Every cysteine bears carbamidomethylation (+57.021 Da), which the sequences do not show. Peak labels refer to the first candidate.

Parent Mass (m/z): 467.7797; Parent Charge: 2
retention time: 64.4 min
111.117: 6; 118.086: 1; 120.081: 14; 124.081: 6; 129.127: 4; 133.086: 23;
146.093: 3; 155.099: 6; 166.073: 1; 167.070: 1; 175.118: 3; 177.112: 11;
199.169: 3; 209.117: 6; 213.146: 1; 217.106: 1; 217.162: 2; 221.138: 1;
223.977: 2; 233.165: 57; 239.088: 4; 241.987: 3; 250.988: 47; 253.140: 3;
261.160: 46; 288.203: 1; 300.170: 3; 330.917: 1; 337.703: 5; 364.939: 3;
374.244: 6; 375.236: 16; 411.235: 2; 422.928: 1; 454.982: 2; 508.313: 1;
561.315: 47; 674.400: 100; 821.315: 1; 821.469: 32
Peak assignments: 120.081 = imm(F), 175.118 = y1, 233.165 = a2, 261.160 = b2, 288.203 = y2, 300.170 = LW internal, 337.703 = y5²⁺, 374.244 = b3, 375.236 = y3, 411.235 = y6²⁺, 561.315 = y4, 674.400 = y5, 821.469 = y6
Top hit: IFLWSLR
Certainty: highly likely
Alternatives: LFLWSLR (less likely)
Chemical formula: C47H71N11O9
Theoretical neutral mass: 933.5436 Da
Intensity explained: 70%
Residues the ladder does not order: none

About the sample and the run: Derived from Homo sapiens. Peptides were produced with trypsin as the protease. The technique used to fragment the peptides was HCD.